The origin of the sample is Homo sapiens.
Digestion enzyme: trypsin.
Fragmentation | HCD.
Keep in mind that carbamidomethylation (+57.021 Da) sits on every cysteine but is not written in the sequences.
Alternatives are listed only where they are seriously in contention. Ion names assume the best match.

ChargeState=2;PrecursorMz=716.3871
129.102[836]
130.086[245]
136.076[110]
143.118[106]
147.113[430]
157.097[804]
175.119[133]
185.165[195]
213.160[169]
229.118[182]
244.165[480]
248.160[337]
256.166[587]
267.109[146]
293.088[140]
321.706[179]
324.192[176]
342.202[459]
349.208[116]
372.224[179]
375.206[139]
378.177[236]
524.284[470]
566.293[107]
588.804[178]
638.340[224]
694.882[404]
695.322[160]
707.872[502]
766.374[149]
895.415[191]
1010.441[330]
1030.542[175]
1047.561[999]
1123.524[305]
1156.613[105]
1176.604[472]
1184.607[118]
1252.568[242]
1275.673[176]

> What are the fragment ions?
a1+ 129.102, y1-NH3+ 130.086, y1+ 147.113, b1+ 157.097, internal VE 229.118, y2+ 248.160, b2+ 256.166, y3+ 349.208, y9++ 524.284, y10++ 588.804, y11++ 638.340, precursor-NH3++ 707.872, y9-NH3+ 1030.542, y9+ 1047.561, a10+ 1156.613, y10+ 1176.604, b10+ 1184.607, y11+ 1275.673

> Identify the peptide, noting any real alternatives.
[Carbamyl]-LVEPLRATCTTK [very high, 99%]

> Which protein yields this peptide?
Cullin-associated NEDD8-dissociated protein 1 (CAND1, Q86VP6), residues 1145 to 1156.